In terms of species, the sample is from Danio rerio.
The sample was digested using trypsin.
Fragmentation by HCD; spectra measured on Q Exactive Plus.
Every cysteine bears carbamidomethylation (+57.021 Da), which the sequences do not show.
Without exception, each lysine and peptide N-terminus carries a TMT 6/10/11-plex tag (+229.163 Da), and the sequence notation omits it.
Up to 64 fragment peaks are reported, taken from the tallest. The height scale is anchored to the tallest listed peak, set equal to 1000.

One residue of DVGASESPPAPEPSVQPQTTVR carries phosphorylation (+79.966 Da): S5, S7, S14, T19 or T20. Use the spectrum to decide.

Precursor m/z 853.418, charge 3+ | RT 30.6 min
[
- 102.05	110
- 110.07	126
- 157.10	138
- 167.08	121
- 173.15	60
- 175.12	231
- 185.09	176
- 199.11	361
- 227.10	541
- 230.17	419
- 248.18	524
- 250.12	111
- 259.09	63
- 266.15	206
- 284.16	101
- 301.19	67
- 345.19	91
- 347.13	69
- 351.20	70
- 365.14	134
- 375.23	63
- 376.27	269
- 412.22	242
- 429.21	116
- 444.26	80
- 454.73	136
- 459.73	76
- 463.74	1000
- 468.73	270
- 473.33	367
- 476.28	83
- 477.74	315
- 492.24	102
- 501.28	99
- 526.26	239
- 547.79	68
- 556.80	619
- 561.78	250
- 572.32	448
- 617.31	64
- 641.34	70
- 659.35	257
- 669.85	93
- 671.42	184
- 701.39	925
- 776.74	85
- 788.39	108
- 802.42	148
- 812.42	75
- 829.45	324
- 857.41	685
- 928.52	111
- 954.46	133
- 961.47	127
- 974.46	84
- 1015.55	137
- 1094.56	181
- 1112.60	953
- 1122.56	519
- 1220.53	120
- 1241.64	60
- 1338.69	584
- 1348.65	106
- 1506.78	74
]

Ion evidence (b(5) at 659.35 and b(6) at 788.39) fits S7, not S5. Compatible with y(10)^2+ at 556.80, y(10) at 1112.60 and y(12) at 1338.69: S7. Not compatible: S14. S7 fits y(10)^2+ at 556.80, y(6) at 701.39 and y(10) at 1112.60; the alternative, T19, fails to. Site = S7; peptide = DVGASES[+79.9663]PPAPEPSVQPQTTVR.

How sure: almost certain
Fragment assignments: [(1112.60, "y(10)"), (701.39, "y(6)"), (857.41, "b(7)-H3PO4"), (556.80, "y(10)^2+"), (1338.69, "y(12)"), (227.10, "internal-PE"), (1122.56, "b(10)-H3PO4"), (572.32, "b(4)"), (230.17, "cleaved tag"), (199.11, "internal-PE-CO"), (829.45, "y(7)"), (659.35, "b(5)"), (412.22, "internal-PSVQ"), (175.12, "y(1)"), (266.15, "internal-PPA"), (185.09, "internal-PS"), (802.42, "y(15)^2+"), (157.10, "internal-VG"), (1015.55, "y(9)"), (954.46, "b(8)-H3PO4"), (167.08, "internal-PS-H2O"), (1220.53, "b(10)"), (928.52, "y(8)"), (102.05, "immonium E"), (788.39, "b(6)"), (1348.65, "b(12)-H3PO4"), (492.24, "internal-PPAPE"), (284.16, "internal-PSV"), (501.28, "b(3)"), (669.85, "y(12)^2+"), (345.19, "b(1)"), (476.28, "y(4)"), (444.26, "b(2)"), (812.42, "y(7)-NH3"), (1506.78, "y(14)"), (351.20, "y(6)^2+"), (641.34, "b(5)-H2O"), (375.23, "y(3)"), (1241.64, "y(11)")]